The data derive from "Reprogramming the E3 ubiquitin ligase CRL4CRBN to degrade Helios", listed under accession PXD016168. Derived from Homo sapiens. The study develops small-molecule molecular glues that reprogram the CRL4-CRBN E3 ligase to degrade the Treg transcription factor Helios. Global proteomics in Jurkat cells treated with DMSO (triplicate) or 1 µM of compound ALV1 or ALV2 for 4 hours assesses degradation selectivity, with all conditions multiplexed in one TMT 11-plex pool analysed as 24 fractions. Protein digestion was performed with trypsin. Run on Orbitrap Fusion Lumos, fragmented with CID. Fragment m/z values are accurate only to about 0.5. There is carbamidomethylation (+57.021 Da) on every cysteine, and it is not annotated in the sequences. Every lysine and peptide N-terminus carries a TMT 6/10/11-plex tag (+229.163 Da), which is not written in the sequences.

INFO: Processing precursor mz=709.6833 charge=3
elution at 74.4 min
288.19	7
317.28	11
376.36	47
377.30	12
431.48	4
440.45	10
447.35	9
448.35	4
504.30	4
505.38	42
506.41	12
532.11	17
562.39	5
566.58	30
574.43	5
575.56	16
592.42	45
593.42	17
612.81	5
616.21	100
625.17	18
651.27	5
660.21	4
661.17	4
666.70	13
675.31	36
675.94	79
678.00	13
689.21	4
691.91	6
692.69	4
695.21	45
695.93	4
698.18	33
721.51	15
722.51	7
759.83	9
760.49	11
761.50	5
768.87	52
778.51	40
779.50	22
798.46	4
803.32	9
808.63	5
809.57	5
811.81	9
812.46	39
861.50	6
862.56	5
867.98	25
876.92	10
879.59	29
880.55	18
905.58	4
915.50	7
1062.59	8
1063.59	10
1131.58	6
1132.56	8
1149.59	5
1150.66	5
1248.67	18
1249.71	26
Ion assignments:
ion	m/z
y_1 +K	376.36
y_2 +E	505.38
y_3 +S	592.42
y_4 +E	721.51
y_5 +G	778.51
y_6 +T	879.59
y_6²⁺	440.45
b_1 +S	317.28
b_6	915.50
b_7 +F	1062.59
b_7²⁺	532.11
b_8 +S	1149.59
b_8²⁺	575.56
b_9 +V	1248.67
b_9²⁺	625.17
b_10²⁺ +T	675.31
b_13²⁺ +GES	811.81
y_3-H2O	574.43
y_5-H2O	760.49
y_6-H2O	861.50
b_8-H2O	1131.58
b_8-H2O²⁺	566.58
b_9-H2O²⁺	616.21
b_11-H2O²⁺	695.21
y_1 M+1	377.30
y_2 M+1	506.41
y_3 M+1	593.42
y_4 M+1	722.51
y_5 M+1	779.50
y_6 M+1	880.55
Possible sequences: {"SPPCEDFSVTGESEK": 0.99}
Chemical formula: C85[13C]8H145N19[15N]2O33S
Backbone bonds with an ion: 10 of 14
Source protein: Microtubule-associated protein 1A (MAP1A, P78559)
Residues: 909-923
Taxon: Homo sapiens
Measured neutral mass: 2126.028 Da